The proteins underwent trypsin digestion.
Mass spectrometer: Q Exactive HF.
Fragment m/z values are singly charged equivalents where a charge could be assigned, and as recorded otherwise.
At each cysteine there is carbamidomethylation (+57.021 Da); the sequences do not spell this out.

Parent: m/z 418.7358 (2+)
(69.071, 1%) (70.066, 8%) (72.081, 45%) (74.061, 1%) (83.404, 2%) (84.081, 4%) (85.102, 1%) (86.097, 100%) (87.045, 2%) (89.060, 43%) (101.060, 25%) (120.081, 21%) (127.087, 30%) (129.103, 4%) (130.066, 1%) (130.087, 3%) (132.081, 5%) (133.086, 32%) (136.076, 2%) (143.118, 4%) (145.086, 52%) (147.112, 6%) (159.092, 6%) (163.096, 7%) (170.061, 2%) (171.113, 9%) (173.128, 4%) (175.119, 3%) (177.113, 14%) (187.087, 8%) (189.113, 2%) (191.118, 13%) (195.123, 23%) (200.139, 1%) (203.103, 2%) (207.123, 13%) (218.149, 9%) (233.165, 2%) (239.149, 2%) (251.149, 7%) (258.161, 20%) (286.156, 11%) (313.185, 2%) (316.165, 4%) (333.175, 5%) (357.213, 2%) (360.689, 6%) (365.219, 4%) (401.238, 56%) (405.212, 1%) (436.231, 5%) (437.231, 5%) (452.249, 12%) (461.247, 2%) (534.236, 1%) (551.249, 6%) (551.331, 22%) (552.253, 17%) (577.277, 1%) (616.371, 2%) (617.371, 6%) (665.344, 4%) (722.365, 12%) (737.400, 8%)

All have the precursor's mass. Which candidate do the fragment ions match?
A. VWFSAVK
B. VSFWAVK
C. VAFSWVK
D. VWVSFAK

D (VWVSFAK). Matched b and y ions per candidate: 3 for A, 2 for B, 4 for C and 6 for D.

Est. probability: 99%
Marked peaks: 72.081: Imm-V, 120.081: Imm-F, 258.161: a2+, 452.249: y4+, 286.156: b2+, 218.149: y2+, 737.400: y6+, 147.112: y1+, 159.092: Imm-W, 360.689: y6-NH3++, 129.103: y1-H2O+, 365.219: y3+, 84.081: Imm-K-NH3, 130.087: y1-NH3+, 405.212: internal VSFA, 200.139: y2-H2O+